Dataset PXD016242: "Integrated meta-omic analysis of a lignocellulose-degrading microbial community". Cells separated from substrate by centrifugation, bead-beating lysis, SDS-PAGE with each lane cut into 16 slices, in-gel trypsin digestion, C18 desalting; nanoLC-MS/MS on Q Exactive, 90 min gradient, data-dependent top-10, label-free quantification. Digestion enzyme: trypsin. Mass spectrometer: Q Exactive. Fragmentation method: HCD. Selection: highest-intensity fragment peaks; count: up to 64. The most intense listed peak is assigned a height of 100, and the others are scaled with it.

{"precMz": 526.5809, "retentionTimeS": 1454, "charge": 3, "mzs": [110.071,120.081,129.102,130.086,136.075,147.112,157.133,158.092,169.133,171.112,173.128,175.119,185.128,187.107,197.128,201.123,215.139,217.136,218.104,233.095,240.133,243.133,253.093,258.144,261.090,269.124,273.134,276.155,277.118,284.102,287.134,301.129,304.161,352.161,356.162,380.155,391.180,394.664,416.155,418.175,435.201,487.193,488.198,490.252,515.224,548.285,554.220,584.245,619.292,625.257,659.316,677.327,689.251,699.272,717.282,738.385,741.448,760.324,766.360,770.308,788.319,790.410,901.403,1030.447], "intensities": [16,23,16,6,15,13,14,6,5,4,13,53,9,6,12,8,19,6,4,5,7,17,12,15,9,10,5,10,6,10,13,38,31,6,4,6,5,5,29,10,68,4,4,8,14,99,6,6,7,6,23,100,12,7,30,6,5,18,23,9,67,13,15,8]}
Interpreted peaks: 175.119 [y(1)], 304.161 [y(2)], 435.201 [y(3)], 218.104 [y(3)++], 548.285 [y(4)], 677.327 [y(5)], 790.410 [y(6)], 301.129 [b(2)], 416.155 [b(3)], 515.224 [b(4)], 717.282 [b(6)], 788.319 [b(7)], 394.664 [b(7)++], 901.403 [b(8)], 1030.447 [b(9)], 158.092 [y(1)-NH3], 287.134 [y(2)-NH3], 418.175 [y(3)-NH3], 659.316 [y(5)-H2O], 584.245 [b(5)-H2O], 699.272 [b(6)-H2O], 770.308 [b(7)-H2O], 273.134 [a(2)], 760.324 [a(7)], 157.133 [internal-AL-CO], 185.128 [internal-AL], 187.107 [internal-VS], 215.139 [internal-LE-CO], 233.095 [internal-ME-CO], 243.133 [internal-LE], 253.093 [internal-HD], 261.090 [internal-ME], 352.161 [internal-HDV], 110.071 [imm. H], 136.075 [imm. Y]
Rank 1: YHDVSDALELMER
ID confidence: 0.99
Lower-ranked matches: n/a
PTMs: none | Molecular formula: C67H104N18O24S | Precursor mass error: +1.1 ppm | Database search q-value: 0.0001 | Source protein: Inosine-5'-monophosphate dehydrogenase (guaB, A0A1H2Q7S4) | Location: 102-114 | Taxon: Tepidimicrobium xylanilyticum | Neutral mass: 1576.721 Da